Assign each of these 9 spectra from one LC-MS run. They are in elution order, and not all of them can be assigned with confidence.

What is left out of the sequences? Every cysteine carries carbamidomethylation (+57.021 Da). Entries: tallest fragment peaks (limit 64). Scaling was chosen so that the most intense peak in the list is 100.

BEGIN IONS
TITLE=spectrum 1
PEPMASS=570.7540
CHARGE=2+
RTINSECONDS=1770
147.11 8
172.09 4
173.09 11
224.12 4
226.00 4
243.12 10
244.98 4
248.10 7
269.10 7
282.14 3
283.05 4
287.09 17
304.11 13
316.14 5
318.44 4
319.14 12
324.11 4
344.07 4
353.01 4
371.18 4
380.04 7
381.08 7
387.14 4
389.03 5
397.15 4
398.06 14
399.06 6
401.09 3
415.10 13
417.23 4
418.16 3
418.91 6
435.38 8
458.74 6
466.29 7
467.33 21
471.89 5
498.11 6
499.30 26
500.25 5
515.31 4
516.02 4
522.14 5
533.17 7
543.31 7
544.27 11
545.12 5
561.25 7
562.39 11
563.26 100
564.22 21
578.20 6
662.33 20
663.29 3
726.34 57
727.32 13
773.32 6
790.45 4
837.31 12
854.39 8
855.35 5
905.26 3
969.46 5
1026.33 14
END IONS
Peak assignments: 147.11 (y1); 173.09 (b2); 248.10 (y2); 269.10 (b3-H2O); 282.14 (y5++); 287.09 (b3); 319.14 (y3); 387.14 (a4); 397.15 (b4-H2O); 398.06 (b4-NH3); 415.10 (b4); 466.29 (y4); 561.25 (b5-NH3); 563.26 (y5); 564.22 (y5 13C); 578.20 (b5); 726.34 (y6); 727.32 (y6 13C); 837.31 (y7-NH3); 854.39 (y7); 855.35 (y7 13C)
Potential peptides:
1. N[Deamidated]GNQYPM[Oxidation]ATK, low, 60%
2. NGN[Deamidated]QYPM[Oxidation]ATK, low, 40%
Localization is not certain.
Protein's organism: Filifactor alocis

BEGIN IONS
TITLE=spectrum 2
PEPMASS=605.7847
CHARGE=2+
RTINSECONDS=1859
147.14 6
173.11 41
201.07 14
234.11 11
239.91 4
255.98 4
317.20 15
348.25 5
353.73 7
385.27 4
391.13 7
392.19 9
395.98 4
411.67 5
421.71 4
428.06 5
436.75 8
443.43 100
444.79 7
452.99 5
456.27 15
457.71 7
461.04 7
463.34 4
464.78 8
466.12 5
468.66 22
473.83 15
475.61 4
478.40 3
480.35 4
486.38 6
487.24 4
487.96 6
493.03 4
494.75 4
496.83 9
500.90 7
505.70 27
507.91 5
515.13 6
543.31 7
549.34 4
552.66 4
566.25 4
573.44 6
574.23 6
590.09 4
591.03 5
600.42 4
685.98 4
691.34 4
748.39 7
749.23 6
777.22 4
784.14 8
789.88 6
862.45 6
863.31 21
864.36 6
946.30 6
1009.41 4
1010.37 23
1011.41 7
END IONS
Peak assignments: 147.14 (y1); 173.11 (a2); 201.07 (b2); 234.11 (y2); 348.25 (b3); 496.83 (y9-H2O++); 505.70 (y9++); 691.34 (y6); 748.39 (y7); 863.31 (y8); 1010.37 (y9); 1011.41 (y9 13C)
Potential peptides:
1. TVM[Oxidation]N[Deamidated]GTENISK, very high, 98%
Elemental formula: C48H83N13O21S
Protein's organism: Filifactor alocis

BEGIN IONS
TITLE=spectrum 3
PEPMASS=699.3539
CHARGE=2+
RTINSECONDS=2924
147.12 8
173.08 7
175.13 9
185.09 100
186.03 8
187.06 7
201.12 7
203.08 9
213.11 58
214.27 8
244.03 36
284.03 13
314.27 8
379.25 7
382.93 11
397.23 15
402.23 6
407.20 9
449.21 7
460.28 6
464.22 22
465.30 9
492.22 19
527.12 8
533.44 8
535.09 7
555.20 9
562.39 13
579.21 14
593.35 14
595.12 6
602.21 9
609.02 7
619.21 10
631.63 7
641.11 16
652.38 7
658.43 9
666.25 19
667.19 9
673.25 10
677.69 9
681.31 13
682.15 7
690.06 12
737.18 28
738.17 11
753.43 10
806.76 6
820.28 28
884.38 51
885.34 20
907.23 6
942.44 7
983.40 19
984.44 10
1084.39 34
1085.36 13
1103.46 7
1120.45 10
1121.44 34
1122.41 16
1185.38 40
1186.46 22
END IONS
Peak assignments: 147.12 (y1); 185.09 (a2); 213.11 (b2); 244.03 (y2); 314.27 (b3); 397.23 (b4-H2O); 407.20 (y3); 464.22 (y4); 465.30 (y4 13C); 492.22 (y9++); 579.21 (y5); 593.35 (y11++); 666.25 (y6); 667.19 (y6 13C); 737.18 (y7); 738.17 (y7 13C); 884.38 (y8); 885.34 (y8 13C); 983.40 (y9); 984.44 (y9 13C); 1084.39 (y10); 1085.36 (y10 13C); 1185.38 (y11); 1186.46 (y11 13C)
Potential peptides:
1. VITTVM[Oxidation]ASN[Deamidated]GYPK, high, 95%
Elemental formula: C61H100N14O21S
Protein's organism: Filifactor alocis

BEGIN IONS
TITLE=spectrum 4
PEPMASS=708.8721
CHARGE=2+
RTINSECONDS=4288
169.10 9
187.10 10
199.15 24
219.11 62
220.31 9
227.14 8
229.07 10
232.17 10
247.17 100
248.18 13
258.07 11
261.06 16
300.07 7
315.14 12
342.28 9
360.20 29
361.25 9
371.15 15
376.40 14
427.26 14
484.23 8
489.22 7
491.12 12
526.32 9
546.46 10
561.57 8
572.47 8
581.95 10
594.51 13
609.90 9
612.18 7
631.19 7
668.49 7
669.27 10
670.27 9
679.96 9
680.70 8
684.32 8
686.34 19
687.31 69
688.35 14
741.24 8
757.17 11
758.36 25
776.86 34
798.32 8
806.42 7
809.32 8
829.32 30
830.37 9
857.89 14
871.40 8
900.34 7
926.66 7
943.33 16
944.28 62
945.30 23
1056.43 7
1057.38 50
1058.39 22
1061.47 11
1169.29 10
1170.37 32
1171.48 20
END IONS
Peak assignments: 219.11 (a2); 229.07 (b2-H2O); 247.17 (b2); 261.06 (y2); 342.28 (b3-H2O); 360.20 (b3); 361.25 (b3 13C); 491.12 (y4); 631.19 (a6); 669.27 (y6-H2O); 687.31 (y6); 688.35 (y6 13C); 741.24 (y7-NH3); 758.36 (y7); 809.32 (b8-H2O); 829.32 (y8); 830.37 (y8 13C); 926.66 (b9); 944.28 (y9); 945.30 (y9 13C); 1057.38 (y10); 1058.39 (y10 13C); 1170.37 (y11); 1171.48 (y11 13C)
Potential peptides:
1. FVIIDAAPVN[Deamidated]DNK, very high, 98%
Elemental formula: C64H101N15O21
Protein's organism: Filifactor alocis

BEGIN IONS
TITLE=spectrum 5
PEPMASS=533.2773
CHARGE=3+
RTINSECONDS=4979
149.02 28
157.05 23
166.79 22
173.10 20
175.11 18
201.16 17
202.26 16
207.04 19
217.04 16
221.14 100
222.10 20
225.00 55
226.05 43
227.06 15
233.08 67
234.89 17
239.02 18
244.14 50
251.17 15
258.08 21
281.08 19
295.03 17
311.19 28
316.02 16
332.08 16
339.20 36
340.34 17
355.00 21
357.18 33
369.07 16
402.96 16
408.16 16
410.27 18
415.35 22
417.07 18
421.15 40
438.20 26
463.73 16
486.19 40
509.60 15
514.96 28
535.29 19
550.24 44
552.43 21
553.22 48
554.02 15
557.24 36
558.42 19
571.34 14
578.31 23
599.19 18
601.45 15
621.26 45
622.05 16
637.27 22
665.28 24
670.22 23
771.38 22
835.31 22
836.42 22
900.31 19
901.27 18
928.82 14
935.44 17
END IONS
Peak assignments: 157.05 (y1-H2O); 175.11 (y1); 233.08 (a2); 415.35 (b4); 421.15 (y3); 486.19 (b5); 550.24 (y4); 599.19 (b6); 621.26 (y5)
Potential peptides:
1. FLPGALVDYAEVM[Oxidation]R picked at isotope +1, very high, 98%
Elemental formula: C73H113N17O21S
Protein's organism: Filifactor alocis

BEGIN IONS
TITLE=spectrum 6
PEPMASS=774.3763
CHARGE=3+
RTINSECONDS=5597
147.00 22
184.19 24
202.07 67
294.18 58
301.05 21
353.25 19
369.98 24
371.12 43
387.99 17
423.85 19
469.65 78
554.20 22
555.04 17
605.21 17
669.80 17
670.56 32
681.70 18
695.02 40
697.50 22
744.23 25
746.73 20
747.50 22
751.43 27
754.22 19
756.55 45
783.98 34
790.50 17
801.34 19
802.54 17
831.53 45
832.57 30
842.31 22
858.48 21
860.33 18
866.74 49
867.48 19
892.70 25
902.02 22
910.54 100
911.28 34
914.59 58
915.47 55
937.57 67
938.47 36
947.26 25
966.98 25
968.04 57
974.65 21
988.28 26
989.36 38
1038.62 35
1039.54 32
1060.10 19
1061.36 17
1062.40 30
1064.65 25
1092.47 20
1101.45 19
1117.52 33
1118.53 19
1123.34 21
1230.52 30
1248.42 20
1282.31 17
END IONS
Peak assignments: 147.00 (y1); 202.07 (b2); 294.18 (y2); 371.12 (b4-NH3); 387.99 (b4); 681.70 (y11++); 744.23 (y6); 831.53 (y14++); 866.74 (y15++); 910.54 (y16++); 966.98 (y17++); 989.36 (y8); 1060.10 (y19++); 1117.52 (y9); 1118.53 (y9 13C); 1230.52 (y10)
Potential peptides:
1. SNGELSAGNEMIQNMSHLIFK picked at isotope +1, very high, 99%
Elemental formula: C98H158N28O33S2
Protein's organism: Filifactor alocis

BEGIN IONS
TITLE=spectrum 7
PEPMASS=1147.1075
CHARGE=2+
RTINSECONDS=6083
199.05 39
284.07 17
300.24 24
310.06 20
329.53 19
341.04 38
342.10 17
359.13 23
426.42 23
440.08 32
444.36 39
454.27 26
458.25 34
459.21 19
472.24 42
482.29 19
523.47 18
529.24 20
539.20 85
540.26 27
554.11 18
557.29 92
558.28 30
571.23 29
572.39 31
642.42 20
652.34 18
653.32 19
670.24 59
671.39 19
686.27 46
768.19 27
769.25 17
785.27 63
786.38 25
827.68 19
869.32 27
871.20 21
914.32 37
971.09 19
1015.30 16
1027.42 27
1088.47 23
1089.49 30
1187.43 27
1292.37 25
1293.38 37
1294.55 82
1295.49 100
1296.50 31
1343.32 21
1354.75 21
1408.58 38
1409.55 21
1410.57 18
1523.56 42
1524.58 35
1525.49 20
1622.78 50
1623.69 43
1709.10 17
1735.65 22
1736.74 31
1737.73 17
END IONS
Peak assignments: 199.05 (b2); 300.24 (b3); 310.06 (y2); 359.13 (a4); 444.36 (b5); 529.24 (a6); 539.20 (y4); 540.26 (y4 13C); 557.29 (b6); 558.28 (b6 13C); 642.42 (a7); 652.34 (b7-H2O); 670.24 (b7); 671.39 (b7 13C); 686.27 (y5); 768.19 (y6-NH3); 785.27 (y6); 786.38 (y6 13C); 914.32 (y7); 1027.42 (y8); 1294.55 (y11); 1408.58 (y12); 1409.55 (y12 13C); 1523.56 (y13); 1524.58 (y13 13C); 1622.78 (y14); 1623.69 (y14 13C); 1735.65 (y15)
Potential peptides:
1. VVTSGIIVDNPGLLEVFDNYK picked at isotope +1, low, 50%
2. VVTSGIIVDN[Deamidated]PGLLEVFDNYK, low, 40%
Protein's organism: Filifactor alocis

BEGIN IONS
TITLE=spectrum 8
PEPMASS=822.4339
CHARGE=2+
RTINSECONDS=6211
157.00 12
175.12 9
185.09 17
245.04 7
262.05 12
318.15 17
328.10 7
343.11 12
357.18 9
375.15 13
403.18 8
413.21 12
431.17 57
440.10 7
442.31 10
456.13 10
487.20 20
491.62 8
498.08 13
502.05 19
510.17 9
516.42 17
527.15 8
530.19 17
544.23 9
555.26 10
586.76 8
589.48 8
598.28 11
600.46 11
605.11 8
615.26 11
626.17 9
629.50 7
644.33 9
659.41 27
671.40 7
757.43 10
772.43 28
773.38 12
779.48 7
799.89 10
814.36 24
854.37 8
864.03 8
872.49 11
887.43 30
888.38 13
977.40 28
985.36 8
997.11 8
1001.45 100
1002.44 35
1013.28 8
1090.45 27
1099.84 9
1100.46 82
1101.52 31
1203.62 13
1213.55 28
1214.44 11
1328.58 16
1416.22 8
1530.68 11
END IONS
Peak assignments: 157.00 (y1-H2O); 175.12 (y1); 245.04 (y2-NH3); 262.05 (y2); 357.18 (y3-H2O); 375.15 (y3); 403.18 (a4); 413.21 (b4-H2O); 431.17 (b4); 527.15 (b5-NH3); 544.23 (b5); 615.26 (a6); 626.17 (b6-NH3); 659.41 (y6); 757.43 (b7); 772.43 (y7); 773.38 (y7 13C); 854.37 (b8-H2O); 872.49 (b8); 887.43 (y8); 888.38 (y8 13C); 985.36 (b9); 1001.45 (y9); 1002.44 (y9 13C); 1100.46 (y10); 1101.52 (y10 13C); 1213.55 (y11); 1214.44 (y11 13C); 1328.58 (y12); 1530.68 (y14)
Potential peptides:
1. IN[Deamidated]SDLVNDLGNLLSR, very high, 98%
Elemental formula: C69H118N20O26
Protein's organism: Filifactor alocis

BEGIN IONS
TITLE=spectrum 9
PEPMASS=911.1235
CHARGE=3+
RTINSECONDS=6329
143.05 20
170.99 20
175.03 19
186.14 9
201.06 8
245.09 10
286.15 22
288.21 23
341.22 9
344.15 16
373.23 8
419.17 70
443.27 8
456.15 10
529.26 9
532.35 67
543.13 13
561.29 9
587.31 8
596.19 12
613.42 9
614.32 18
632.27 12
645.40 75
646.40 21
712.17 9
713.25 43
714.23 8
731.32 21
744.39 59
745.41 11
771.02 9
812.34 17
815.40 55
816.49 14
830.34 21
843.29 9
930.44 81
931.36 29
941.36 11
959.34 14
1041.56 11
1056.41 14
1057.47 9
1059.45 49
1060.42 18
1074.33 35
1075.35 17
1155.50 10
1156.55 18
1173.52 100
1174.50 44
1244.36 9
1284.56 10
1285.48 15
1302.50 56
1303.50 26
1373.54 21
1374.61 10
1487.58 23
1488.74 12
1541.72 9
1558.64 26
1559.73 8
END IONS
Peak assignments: 143.05 (a2); 170.99 (b2); 175.03 (y1); 286.15 (b3); 288.21 (y2); 373.23 (b4); 596.19 (b7-H2O); 614.32 (b7); 713.25 (b8); 714.23 (b8 13C); 812.34 (b9); 941.36 (b10); 1056.41 (b11); 1057.47 (b11 13C); 1059.45 (y19++); 1155.50 (b12); 1487.58 (y13-NH3); 1488.74 (y13-NH3 13C); 1541.72 (b16); 1558.64 (y14-NH3); 1559.73 (y14-NH3 13C)
Potential peptides:
1. AVDSAGIVVEDVAN[Deamidated]AENEDAVLLM[Oxidation]LR picked at isotope +1, low, 55%
2. AVDSAGIVVEDVANAEN[Deamidated]EDAVLLM[Oxidation]LR picked at isotope +1, very low, 30%
Protein's organism: Filifactor alocis

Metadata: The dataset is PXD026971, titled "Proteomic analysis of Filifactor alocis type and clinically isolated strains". Species sampled: Filifactor alocis. Recorded for this sample: material: cells; medium: fastidious anaerobe agar; time: 3 days; extract: tryptic digest (PreOmics iST). For digestion, trypsin was used. Mass spectrometer: Orbitrap Fusion. Fragmentation method: HCD. Fragment masses are of low resolution, good to about 0.5 m/z.